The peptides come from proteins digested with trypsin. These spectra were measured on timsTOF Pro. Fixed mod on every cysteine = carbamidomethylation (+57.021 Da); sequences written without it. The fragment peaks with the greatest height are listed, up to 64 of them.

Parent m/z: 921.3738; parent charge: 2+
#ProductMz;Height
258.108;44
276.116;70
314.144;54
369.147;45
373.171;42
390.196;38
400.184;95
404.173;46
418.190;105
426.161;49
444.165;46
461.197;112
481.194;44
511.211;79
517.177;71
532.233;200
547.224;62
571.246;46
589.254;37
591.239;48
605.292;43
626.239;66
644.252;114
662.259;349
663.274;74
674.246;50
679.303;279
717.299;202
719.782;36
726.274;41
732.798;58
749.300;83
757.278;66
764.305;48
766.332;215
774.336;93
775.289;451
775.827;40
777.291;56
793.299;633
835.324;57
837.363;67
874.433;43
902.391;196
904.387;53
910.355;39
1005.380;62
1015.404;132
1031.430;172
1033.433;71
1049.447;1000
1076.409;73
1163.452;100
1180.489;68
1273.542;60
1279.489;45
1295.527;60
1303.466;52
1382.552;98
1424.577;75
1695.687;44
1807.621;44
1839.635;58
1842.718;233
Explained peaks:
m/z 276.12: y2+
m/z 404.17: y3+
m/z 461.20: y4+
m/z 532.23: y5+
m/z 679.30: y6+
m/z 766.33: y7+
m/z 837.36: y8+
m/z 1049.45: y10+
m/z 1180.49: y11+
m/z 1295.53: y12+
m/z 1424.58: y13+
m/z 418.19: b5+
m/z 547.22: b6+
m/z 662.26: b7+
m/z 793.30: b8+
m/z 1005.38: b10+
m/z 1076.41: b11+
m/z 1163.45: b12+
m/z 258.11: y2-H2O+
m/z 444.17: y4-NH3+
m/z 749.30: y7-NH3+
m/z 1031.43: y10-H2O+
m/z 400.18: b5-H2O+
m/z 644.25: b7-H2O+
m/z 775.29: b8-H2O+
m/z 390.20: a5+
m/z 314.14: int GQQ
m/z 373.17: int ATAE
m/z 589.25: int PDASFA
Candidates, best first: {"SSATAEDMPDASFAGQQE": "secure"}
Theoretical neutral mass: 1840.7421 Da
Matched intensity: 66%
Bonds covered: 11 of 17
Residues the ladder does not order: S1-A5, P9-D10, Q17-E18